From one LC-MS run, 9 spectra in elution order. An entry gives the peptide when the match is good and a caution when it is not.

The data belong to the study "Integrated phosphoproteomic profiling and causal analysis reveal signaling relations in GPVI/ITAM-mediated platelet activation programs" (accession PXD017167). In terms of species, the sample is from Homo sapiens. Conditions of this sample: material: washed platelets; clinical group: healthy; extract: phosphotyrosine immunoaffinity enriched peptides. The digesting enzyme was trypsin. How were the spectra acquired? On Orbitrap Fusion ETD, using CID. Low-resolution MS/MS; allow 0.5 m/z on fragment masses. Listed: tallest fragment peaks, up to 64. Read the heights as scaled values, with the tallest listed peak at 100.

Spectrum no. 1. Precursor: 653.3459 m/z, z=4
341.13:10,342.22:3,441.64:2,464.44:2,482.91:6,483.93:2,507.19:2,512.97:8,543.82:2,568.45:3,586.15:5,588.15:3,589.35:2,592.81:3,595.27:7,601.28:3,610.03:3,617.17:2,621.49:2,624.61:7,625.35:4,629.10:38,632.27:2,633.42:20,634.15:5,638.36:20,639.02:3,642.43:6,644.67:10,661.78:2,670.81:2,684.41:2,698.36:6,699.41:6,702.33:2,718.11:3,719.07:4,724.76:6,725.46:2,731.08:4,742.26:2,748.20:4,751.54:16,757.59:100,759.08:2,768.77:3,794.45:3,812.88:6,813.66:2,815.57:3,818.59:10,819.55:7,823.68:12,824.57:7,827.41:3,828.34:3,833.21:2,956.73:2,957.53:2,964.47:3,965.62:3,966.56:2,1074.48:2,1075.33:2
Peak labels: {"y3 +PPQ": 341.13, "y4 +K(+229.16)": 698.36, "y5 +E": 827.41, "y6 +H": 964.47, "y8++ +LK(+229.16)": 718.11, "y9+++ +T": 512.97, "b3 +(+229.16)-NQE": 601.28, "b4 +T": 702.33, "b8++": 644.67, "b9++ +K(+229.16)": 823.68, "b11+++ +HE": 638.36, "y6 isotope": 965.62}
Peptide: (+229.16)-NQETY(+79.97)ETLK(+229.16)HEK(+229.16)PPQ via the M+1 peak (0.95)
PTMs: a TMT 6/10/11-plex tag on the N-terminus, phosphorylation on Y5, a TMT 6/10/11-plex tag on K9 and a TMT 6/10/11-plex tag on K12; Precursor neutral mass: 2609.354 Da (M+1 peak)

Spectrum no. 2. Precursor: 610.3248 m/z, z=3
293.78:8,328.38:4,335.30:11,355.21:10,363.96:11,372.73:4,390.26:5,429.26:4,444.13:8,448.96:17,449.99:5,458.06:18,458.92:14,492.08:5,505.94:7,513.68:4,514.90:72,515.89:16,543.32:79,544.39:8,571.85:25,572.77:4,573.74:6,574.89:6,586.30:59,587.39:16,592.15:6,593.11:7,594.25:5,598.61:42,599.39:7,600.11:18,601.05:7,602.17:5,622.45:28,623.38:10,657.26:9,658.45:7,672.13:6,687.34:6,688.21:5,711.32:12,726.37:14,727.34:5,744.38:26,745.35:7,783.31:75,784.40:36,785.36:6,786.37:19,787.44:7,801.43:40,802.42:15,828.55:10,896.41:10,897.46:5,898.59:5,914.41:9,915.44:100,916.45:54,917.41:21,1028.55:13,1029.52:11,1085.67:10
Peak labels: {"y3 +QSR": 390.26, "y5 +PV": 586.30, "y5++": 293.78, "y6 +T": 687.34, "y7 +G": 744.38, "y7++": 372.73, "y8 +G": 801.43, "y9 +L": 914.41, "y9++": 458.06, "b2 +(+229.16)-AQ": 429.26, "b4 +LD": 657.26, "b5 +E": 786.37, "b6 +E": 915.44, "b7 +L": 1028.55, "b7++": 514.90, "b8 +G": 1085.67, "b8++": 543.32, "b9++ +G": 571.85, "b10++ +T": 622.45, "y7-H2O": 726.37, "y9-H2O++": 448.96, "b7-H2O++": 505.94, "b12-H2O++": 711.32, "y5 isotope": 587.39, "y7 isotope": 745.35, "b5 isotope": 787.44, "y8 isotope": 802.42, "b6 isotope": 916.45, "b7 isotope": 1029.52}
Peptide: (+229.16)-AQLDEELGGTPVQSR (0.99)
PTMs: a TMT 6/10/11-plex tag on the N-terminus; Precursor neutral mass: 1827.953 Da

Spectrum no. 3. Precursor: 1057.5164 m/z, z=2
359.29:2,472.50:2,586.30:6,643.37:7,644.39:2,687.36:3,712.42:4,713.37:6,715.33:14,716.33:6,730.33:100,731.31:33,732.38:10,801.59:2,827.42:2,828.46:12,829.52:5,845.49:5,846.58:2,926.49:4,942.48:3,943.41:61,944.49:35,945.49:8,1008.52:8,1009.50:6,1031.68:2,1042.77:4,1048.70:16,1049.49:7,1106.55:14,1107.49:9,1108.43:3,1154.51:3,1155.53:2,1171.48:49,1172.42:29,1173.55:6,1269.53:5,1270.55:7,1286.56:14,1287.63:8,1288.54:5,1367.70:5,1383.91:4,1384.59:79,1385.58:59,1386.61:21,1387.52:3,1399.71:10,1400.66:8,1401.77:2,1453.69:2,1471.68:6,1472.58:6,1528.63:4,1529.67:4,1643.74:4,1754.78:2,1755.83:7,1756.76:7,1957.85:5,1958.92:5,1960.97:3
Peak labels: {"y6": 643.37, "y7 +S": 730.33, "y8 +D": 845.49, "y9 +Y": 1008.52, "y10 +Y": 1171.48, "y11 +D": 1286.56, "y12 +L": 1399.71, "y13 +E": 1528.63, "y15 +LN": 1755.83, "b1 +(+229.16)-E": 359.29, "b3 +LN": 586.30, "b4 +E": 715.33, "b5 +L": 828.46, "b6 +D": 943.41, "b7 +Y": 1106.55, "b9 +YD": 1384.59, "b10 +S": 1471.68, "b13 +PSV": 1754.78, "y7-H2O": 712.42, "y7-NH3": 713.37, "y8-H2O": 827.42, "y10-NH3": 1154.51, "b6-NH3": 926.49, "b9-NH3": 1367.70, "b10-H2O": 1453.69, "a4": 687.36, "prec-H2O++": 1048.70, "y6 isotope": 644.39, "b4 isotope": 716.33, "y7 isotope": 731.31, "b5 isotope": 829.52, "y8 isotope": 846.58, "b6 isotope": 944.49, "y9 isotope": 1009.50, "b7 isotope": 1107.49, "y10 isotope": 1172.42, "y11 isotope": 1287.63, "b9 isotope": 1385.58, "y12 isotope": 1400.66, "b10 isotope": 1472.58, "y13 isotope": 1529.67, "y15 isotope": 1756.76}
Peptide: (+229.16)-ELNELDYYDSPSVNAR (0.99)
PTMs: a TMT 6/10/11-plex tag on the N-terminus; Precursor neutral mass: 2113.018 Da

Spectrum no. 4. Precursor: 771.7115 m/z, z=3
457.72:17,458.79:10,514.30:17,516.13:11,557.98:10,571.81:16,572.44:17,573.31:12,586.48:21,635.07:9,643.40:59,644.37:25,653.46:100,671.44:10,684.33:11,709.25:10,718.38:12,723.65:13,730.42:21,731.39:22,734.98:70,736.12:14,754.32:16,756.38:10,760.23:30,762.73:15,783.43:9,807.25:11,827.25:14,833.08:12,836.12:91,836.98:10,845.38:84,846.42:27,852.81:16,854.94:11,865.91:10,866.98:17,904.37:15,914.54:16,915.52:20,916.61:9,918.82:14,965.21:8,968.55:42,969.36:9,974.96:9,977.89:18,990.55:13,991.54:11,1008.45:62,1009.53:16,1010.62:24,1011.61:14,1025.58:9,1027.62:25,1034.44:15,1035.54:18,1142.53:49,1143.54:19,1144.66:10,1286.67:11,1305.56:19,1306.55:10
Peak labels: {"y6": 643.40, "y7 +S": 730.42, "y8 +D": 845.38, "y9 +Y": 1008.45, "y10++ +Y": 586.48, "y11 +D": 1286.67, "b4": 671.44, "b6 +NE": 914.54, "b7 +L": 1027.62, "b8 +D": 1142.53, "b9 +Y": 1305.56, "b9++": 653.46, "b10++ +Y": 734.98, "b12++ +DS": 836.12, "b16++": 1034.44, "b15-H2O++": 968.55, "y6 isotope": 644.37, "y8 isotope": 846.42, "b8 isotope": 1143.54, "b9 isotope": 1306.55}
Peptide: (+229.16)-AQELNELDYYDSPSVNAR (0.99)
PTMs: a TMT 6/10/11-plex tag on the N-terminus; Precursor neutral mass: 2312.113 Da

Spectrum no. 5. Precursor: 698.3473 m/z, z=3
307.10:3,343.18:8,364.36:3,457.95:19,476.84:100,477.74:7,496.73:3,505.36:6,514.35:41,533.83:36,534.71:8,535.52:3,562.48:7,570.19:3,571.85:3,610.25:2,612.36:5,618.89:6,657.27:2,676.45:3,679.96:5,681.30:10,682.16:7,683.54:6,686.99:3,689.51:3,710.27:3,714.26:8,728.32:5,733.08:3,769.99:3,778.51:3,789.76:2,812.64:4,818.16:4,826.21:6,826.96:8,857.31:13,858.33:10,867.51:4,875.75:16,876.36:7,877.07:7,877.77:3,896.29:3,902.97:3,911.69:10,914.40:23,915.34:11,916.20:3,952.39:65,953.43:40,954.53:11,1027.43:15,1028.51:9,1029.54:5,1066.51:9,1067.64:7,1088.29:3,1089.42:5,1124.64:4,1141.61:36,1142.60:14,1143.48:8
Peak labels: {"y3 +APR": 343.18, "y6 +GLV": 612.36, "y8 +PY(+79.97)": 952.39, "y8++": 476.84, "y9 +N": 1066.51, "y9++": 533.83, "y11++ +GL": 618.89, "y12++ +E": 683.54, "b4": 570.19, "b5 +S": 657.27, "b6 +A": 728.32, "b7 +E": 857.31, "b8 +G": 914.40, "b8++": 457.95, "b9 +L": 1027.43, "b9++": 514.35, "b10 +N": 1141.61, "b13++ +PY(+79.97)G": 769.99, "b15++ +LV": 875.75, "b16++ +A": 911.69, "b8 isotope": 915.34, "y8 isotope": 953.43, "b9 isotope": 1028.51, "y9 isotope": 1067.64, "b10 isotope": 1142.60}
Peptide: (+229.16)-GPDASAEGLNPY(+79.97)GLVAPR (0.99)
PTMs: a TMT 6/10/11-plex tag on the N-terminus and phosphorylation on Y12; Precursor neutral mass: 2092.020 Da

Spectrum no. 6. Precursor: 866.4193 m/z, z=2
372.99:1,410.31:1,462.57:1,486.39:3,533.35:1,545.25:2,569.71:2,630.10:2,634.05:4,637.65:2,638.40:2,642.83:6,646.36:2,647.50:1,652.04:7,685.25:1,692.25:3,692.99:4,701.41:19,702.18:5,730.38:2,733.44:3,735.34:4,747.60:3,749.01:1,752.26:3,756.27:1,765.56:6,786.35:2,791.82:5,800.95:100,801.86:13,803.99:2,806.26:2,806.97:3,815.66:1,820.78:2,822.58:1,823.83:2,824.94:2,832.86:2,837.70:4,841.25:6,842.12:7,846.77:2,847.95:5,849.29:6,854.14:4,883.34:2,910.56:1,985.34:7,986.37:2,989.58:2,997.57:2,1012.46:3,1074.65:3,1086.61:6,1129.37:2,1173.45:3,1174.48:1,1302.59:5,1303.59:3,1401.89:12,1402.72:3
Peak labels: {"y6": 646.36, "y9 +SYT": 997.57, "b5": 735.34, "b7 +SY": 985.34, "b8 +T": 1086.61, "b9 +S": 1173.45, "b10 +E": 1302.59, "b11 or y13": 1401.89, "b7 isotope": 986.37, "b9 isotope": 1174.48, "b10 isotope": 1303.59}
Peptide: (+229.16)-TMADSSYTSEVQAI (0.90)
PTMs: a TMT 6/10/11-plex tag on the N-terminus; Precursor neutral mass: 1730.824 Da

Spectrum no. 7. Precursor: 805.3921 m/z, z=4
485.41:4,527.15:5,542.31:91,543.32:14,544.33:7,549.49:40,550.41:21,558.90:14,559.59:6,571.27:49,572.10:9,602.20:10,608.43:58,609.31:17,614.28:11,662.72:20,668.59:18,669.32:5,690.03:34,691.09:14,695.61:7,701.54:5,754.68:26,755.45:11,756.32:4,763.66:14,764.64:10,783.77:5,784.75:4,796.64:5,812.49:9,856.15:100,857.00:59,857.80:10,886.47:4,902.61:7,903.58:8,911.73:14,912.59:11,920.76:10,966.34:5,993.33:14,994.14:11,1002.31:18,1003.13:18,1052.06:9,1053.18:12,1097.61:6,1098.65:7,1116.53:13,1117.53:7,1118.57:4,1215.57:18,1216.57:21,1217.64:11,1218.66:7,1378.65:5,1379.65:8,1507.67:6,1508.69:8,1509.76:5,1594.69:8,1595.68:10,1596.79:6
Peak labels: {"y7": 1097.61, "y7++": 549.49, "y11++": 812.49, "y11+++": 542.31, "y12++ +S": 856.15, "y12+++": 571.27, "y13++ +E": 920.76, "y13+++": 614.28, "y14++ +Y": 1002.31, "y14+++": 668.59, "y15+++ +V": 701.54, "b6": 886.47, "b8 +TE": 1116.53, "b8++": 558.90, "b9 +V": 1215.57, "b10 +Y": 1378.65, "b10++": 690.03, "b11 +E": 1507.67, "b11++": 754.68, "b12 +S": 1594.69, "y10-H2O": 1508.69, "b8-H2O": 1098.65, "b8 isotope": 1117.53}
Peptide: (+229.16)-EALPMDTEVYESPY(+79.97)ADPEEIRPK(+229.16) via the M+1 peak (0.90)
PTMs: a TMT 6/10/11-plex tag on the N-terminus, phosphorylation on Y14 and a TMT 6/10/11-plex tag on K23; Precursor neutral mass: 3217.539 Da (M+1 peak)

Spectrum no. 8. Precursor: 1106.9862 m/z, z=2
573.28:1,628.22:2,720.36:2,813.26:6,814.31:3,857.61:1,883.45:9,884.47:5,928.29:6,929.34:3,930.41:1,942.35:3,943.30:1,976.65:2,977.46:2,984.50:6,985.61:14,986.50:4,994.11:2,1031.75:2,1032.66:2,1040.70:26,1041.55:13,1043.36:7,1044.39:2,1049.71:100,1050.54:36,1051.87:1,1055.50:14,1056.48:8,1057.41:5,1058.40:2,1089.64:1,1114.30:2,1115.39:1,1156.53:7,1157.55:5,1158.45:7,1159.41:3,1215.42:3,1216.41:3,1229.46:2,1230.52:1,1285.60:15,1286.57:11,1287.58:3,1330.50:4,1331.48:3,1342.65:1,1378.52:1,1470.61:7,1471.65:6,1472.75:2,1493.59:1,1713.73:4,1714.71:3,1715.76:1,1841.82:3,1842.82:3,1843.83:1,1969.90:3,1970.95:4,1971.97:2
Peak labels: {"y7": 928.29, "y9 +TE": 1158.45, "y10 +A": 1229.46, "y11 +T": 1330.50, "b3 +(+229.16)-LDD": 573.28, "b4 +F": 720.36, "b5 +Y": 883.45, "b6 +T": 984.50, "b7 +A": 1055.50, "b8 +T": 1156.53, "b9 +E": 1285.60, "b10 +G": 1342.65, "b11 +Q": 1470.61, "b12 +Y(+79.97)": 1713.73, "b13 +Q": 1841.82, "b14 +Q": 1969.90, "b5 isotope": 884.47, "y7 isotope": 929.34, "b7 isotope": 1056.48, "b8 isotope": 1157.55, "y9 isotope": 1159.41, "y10 isotope": 1230.52, "b9 isotope": 1286.57, "y11 isotope": 1331.48, "b11 isotope": 1471.65, "b12 isotope": 1714.71, "b13 isotope": 1842.82, "b14 isotope": 1970.95}
Peptide: (+229.16)-LDDFYTATEGQY(+79.97)QQQP (0.99)
PTMs: a TMT 6/10/11-plex tag on the N-terminus and phosphorylation on Y12; Precursor neutral mass: 2211.958 Da

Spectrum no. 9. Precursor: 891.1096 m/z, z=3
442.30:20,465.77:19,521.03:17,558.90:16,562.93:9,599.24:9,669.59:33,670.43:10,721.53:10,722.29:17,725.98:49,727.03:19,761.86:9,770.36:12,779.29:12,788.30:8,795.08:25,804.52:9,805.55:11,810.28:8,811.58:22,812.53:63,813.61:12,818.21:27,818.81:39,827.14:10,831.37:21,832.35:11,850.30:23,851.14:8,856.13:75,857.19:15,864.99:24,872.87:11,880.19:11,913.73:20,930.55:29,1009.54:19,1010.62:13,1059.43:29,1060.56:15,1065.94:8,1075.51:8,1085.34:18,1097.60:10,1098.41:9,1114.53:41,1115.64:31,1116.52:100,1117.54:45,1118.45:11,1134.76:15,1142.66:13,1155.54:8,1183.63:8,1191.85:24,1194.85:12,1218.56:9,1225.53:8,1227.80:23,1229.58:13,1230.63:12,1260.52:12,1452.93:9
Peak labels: {"y11": 1114.53, "y12 +D": 1229.58, "b6": 831.37, "b7 +V": 930.55, "b9 +GE": 1116.52, "b13++": 722.29, "b14++ +D": 779.29, "b16++ +PG": 856.13, "b22++": 1191.85, "y6-H2O": 599.24, "b14-H2O++": 770.36, "b15-H2O++": 818.81, "b20-H2O++": 1075.51, "b6 isotope": 832.35, "y11 isotope": 1115.64, "b9 isotope": 1117.54, "y12 isotope": 1230.63}
Peptide: (+229.16)-LSQSGEVGEPAGTDPGLDDLDVALS (0.60)
Precursor neutral mass: 2670.307 Da